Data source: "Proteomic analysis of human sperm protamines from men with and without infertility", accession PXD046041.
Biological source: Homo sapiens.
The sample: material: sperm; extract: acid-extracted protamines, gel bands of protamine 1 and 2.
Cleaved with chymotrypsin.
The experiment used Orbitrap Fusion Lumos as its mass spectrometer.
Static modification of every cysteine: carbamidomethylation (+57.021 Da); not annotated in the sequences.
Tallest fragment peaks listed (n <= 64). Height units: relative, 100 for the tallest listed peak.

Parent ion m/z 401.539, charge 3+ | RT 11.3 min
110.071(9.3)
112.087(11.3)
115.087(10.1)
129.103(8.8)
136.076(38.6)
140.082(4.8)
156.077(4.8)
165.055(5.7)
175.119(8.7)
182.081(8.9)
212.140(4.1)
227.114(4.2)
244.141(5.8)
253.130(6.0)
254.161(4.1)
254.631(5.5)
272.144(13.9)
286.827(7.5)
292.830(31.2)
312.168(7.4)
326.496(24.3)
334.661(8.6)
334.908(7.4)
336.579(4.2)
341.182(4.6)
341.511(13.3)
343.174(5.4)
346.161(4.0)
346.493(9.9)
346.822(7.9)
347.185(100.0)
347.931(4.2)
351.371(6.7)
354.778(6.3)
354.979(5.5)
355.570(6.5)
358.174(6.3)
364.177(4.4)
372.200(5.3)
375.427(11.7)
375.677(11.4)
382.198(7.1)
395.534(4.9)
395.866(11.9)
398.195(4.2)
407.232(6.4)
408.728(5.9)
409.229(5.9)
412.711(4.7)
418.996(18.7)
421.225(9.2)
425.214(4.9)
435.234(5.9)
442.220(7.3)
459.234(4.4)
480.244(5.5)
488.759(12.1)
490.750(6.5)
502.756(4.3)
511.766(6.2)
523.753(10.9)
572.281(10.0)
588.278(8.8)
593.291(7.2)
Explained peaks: y1 +Y 182.081, y4 +SRY 588.278, y7^2 +QSR 480.244, y8^2 +S 523.753, b2 +RS 244.141, b3 +Q 372.200, b4 +S 459.234, y5-NH3^2 364.177, b2-NH3 227.114, b6-NH3^2 343.174, b7-NH3^2 421.225, b8-NH3^2 502.756, p-H2O^3 395.534, p-NH3^3 395.866, imm(R-NH3) 112.087, imm(Y) 136.076
Proposed sequence: RSQSRSRYY
Confidence: firm, 99%
Runners-up: n/a
Mods: none
Elemental formula: C50H79N19O16
Theoretical neutral mass: 1201.5952 Da
Matched intensity: 23%
Bonds covered: 6 of 8
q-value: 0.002
Species: Homo sapiens
Neutral mass: 1201.595 Da
Specificity: one end was not made by the enzyme
Order not fixed by the main ion series: S6-Y8